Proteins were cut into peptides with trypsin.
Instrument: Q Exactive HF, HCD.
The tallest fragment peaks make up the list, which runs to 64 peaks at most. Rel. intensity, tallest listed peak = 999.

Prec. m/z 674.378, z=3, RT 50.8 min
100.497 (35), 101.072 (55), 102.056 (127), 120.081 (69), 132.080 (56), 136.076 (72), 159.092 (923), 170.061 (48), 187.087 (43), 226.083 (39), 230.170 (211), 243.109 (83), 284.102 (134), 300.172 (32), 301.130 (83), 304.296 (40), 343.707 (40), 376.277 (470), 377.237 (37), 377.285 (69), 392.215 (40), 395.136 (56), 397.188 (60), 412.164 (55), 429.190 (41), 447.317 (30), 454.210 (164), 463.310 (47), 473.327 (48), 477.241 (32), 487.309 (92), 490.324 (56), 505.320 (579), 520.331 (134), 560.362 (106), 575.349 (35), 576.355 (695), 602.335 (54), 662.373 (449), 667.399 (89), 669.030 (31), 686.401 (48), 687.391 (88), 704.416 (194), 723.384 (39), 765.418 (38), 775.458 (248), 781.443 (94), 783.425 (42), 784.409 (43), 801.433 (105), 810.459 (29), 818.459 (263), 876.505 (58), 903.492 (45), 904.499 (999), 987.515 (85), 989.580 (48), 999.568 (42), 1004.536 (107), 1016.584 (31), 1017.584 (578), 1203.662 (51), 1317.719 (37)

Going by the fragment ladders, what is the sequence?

Given a precursor m/z of 674.378 and a charge of 3+, the neutral mass equals 2020.112 Da.

y series, read from the C-terminus, beginning at water plus a proton (19.018):
y1 376.277: +357.259 = K(+229.16)
y2 505.320: +129.043 = E
y3 576.355: +71.035 = A
y4 704.416: +128.061 = Q
y5 818.459: +114.043 = N
y6 1004.536: +186.077 = W
Last y -> MH+ (whole peptide): 1016.58 = residues left unassigned

b series read N-terminus first; origin at a proton (1.007):
b1 377.237: +376.230 = F with the terminal +229.16
b2 490.324: +113.087 = L/I
b4 662.373: +172.049 = a gap (could be D + G, in either order)
b5 775.458: +113.085 = L/I
b6 904.499: +129.041 = E
b7 1017.584: +113.085 = L/I
b8 1203.662: +186.078 = W

Combined: [TMT6plex]-FL[172.049]LELWNQAEK[TMT6plex]. These steps give only the mass of each gap. L = Leu or Ile.

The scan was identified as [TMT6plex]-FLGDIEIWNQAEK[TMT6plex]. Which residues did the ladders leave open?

172.049: GD, 172.048 by calculation
Whole peptide: calculated 2020.104 Da, measured 2020.112.

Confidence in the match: 0.99
Assignments: 904.499 [b6], 159.092 [imm(W)], 576.355 [y3], 505.320 [y2], 1017.584 [b7], 376.277 [y1], 662.373 [b4], 818.459 [y5], 775.458 [b5], 230.170 [cleaved tag], 704.416 [y4], 102.056 [imm(E)], 1004.536 [y6], 801.433 [y5-NH3], 487.309 [y2-H2O], 687.391 [y4-NH3], 987.515 [y6-NH3], 243.109 [internal NQ], 301.130 [internal WN], 120.081 [imm(F)], 876.505 [a6], 490.324 [b2], 101.072 [imm(Q)], 1203.662 [b8], 686.401 [y4-H2O], 999.568 [b7-H2O], 429.190 [internal WNQ], 343.707 [y4-H2O++], 377.237 [b1], 300.172 [internal IW]